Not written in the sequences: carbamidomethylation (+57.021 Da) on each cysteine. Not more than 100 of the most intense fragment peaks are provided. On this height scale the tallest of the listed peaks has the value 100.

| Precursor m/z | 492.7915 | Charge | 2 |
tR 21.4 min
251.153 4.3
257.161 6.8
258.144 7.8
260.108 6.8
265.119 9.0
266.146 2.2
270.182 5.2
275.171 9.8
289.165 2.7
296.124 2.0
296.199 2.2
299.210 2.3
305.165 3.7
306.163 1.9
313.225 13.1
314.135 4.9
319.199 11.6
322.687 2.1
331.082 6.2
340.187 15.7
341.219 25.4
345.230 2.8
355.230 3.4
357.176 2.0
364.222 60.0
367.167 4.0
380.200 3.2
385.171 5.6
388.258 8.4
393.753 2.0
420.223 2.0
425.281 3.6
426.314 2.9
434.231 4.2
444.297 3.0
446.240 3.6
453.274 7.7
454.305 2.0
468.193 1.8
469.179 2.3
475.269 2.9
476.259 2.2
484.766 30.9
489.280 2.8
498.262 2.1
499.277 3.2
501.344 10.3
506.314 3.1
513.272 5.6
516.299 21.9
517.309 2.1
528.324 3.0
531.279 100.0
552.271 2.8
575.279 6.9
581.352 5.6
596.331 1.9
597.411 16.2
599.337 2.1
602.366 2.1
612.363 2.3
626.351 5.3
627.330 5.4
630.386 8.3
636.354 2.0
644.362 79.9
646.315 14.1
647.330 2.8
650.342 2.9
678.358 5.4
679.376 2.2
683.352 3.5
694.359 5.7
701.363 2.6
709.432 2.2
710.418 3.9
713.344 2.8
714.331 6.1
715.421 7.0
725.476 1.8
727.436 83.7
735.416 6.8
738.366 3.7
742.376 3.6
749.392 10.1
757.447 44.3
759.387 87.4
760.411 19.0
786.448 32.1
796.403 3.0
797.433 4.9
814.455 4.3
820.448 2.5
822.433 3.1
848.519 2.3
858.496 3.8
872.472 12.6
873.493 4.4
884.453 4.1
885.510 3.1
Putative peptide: VVAALLENR
Confidence in the match: leaning, 75%
Also possible: none of these (doubtful, 25%)
Peak assignments:
266.146  y4(2+)
270.182  b3
289.165  y2
313.225  a4
322.687  y5(2+)
341.219  b4
357.176  internal-LEN
454.305  b5
513.272  y4-18
531.279  y4
626.351  y5-18
644.362  y5
715.421  y6
786.448  y7
885.510  y8
Likely co-fragmented peptide: QMPELLQK, 2+, precursor 493.77. Ions: b2 260.108, y2 275.171, y3 388.258, y4 501.344, y5 630.386, y6 727.436

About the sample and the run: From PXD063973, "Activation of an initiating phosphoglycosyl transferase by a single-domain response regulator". The origin of the sample is Myxococcus xanthus DK 1622. The sample: strain: DK1622 background; material: cells. Proteins were proteolysed with trypsin. Peptides were fragmented with HCD and the spectra were recorded on Orbitrap Exploris 480.